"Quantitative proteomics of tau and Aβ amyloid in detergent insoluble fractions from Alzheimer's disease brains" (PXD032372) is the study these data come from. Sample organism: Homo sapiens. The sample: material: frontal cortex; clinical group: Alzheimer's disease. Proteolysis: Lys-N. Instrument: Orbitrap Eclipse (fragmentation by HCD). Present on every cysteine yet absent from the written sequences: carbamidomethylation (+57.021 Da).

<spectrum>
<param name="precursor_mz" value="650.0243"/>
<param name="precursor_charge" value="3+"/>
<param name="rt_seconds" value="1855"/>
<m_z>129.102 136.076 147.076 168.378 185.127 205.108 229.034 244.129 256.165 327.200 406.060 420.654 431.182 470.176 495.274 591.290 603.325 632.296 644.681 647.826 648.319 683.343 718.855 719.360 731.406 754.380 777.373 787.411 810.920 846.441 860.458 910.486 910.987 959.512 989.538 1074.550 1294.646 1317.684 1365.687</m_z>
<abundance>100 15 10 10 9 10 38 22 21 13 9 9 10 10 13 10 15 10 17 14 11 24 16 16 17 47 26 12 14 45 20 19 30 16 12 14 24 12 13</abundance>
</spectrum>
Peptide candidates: {"KKALAAAGYDVEKNNSRI": 0.99}
Mods: none | Elemental formula: C84H142N26O27 | Mass error: -1.4 ppm | Cleavages seen: 13 of 17
Matched peaks: 603.325 y_5, 731.406 y_6 +K, 860.458 y_7 +E, 959.512 y_8 +V, 1074.550 y_9 +D, 1294.646 y_11 +GY, 647.826 y_11^2+, 1365.687 y_12 +A, 683.343 y_12^2+, 718.855 y_13^2+ +A, 754.380 y_14^2+ +A, 810.920 y_15^2+ +L, 846.441 y_16^2+ +A, 910.486 y_17^2+ +K, 129.102 b_2^2+ +KK, 989.538 b_10, 495.274 b_10^2+, 787.411 b_15^2+, 185.127 int AL, 256.165 int ALA, 327.200 int ALAA, 136.076 imm(Y), 719.360 y_13^2+ isotope, 910.987 y_17^2+ isotope